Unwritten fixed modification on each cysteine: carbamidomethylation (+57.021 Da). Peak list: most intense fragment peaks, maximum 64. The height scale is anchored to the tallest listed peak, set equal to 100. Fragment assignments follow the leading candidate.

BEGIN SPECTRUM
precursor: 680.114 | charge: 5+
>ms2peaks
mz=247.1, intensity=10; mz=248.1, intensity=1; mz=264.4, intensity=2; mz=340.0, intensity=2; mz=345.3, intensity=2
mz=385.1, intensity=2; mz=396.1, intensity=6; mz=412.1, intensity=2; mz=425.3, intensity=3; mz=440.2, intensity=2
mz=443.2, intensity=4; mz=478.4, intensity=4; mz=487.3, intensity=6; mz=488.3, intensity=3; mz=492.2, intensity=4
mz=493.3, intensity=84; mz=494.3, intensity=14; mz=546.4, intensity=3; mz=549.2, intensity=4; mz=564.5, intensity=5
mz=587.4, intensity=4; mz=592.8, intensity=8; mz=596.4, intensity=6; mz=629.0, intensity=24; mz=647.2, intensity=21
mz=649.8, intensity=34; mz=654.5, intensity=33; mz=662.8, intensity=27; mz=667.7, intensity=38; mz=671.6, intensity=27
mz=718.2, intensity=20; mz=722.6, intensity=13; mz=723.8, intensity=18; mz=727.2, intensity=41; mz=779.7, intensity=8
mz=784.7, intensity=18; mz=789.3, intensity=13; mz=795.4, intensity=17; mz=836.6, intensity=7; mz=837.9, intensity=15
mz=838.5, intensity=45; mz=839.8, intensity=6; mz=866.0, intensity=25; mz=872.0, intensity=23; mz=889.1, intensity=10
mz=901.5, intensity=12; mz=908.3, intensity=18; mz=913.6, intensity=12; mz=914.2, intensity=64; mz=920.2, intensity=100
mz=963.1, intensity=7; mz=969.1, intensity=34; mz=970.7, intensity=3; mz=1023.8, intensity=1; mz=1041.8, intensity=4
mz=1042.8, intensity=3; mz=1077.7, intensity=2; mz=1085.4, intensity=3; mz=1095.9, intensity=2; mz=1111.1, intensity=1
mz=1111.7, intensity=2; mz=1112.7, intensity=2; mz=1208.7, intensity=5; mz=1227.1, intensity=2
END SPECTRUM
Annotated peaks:
396.1 y3 +SQR[+6.0201]
493.3 y4 +P
247.1 y4 2+
443.2 y8 2+
385.1 b3 +SCH
654.5 b11 2+
836.6 b14 2+ +YNS
795.4 b20 3+
838.5 b21 3+ +E
872.0 b22 3+ +T
920.2 b24 3+ +SG
587.4 b5-NH3
969.1 b25 3+ or b16 2+
494.3 y4 M+1
Top candidate: SCHGR[+6.0201]PPPQHFYNSEHMVSQETSGFPSQR[+6.0201]
Estimated probability: 0.90
Close rivals: -
Monoisotopic mass: 3395.5351 Da | Matched intensity: 41% | Cleavages seen: 9 of 28 | Order not fixed by the main ion series: S1-H3, G4-F11, Y12-S14, E15-Q20, S23-G24, S27-R29

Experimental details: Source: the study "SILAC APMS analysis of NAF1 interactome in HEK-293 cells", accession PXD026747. The sample was sourced from Homo sapiens. Recorded for this sample: strain: Flp-In T-REx 293; material: cells; time: 3 h induction. enzyme=trypsin. Recorded on LTQ Orbitrap Elite. Fragment tolerance: 0.5 m/z.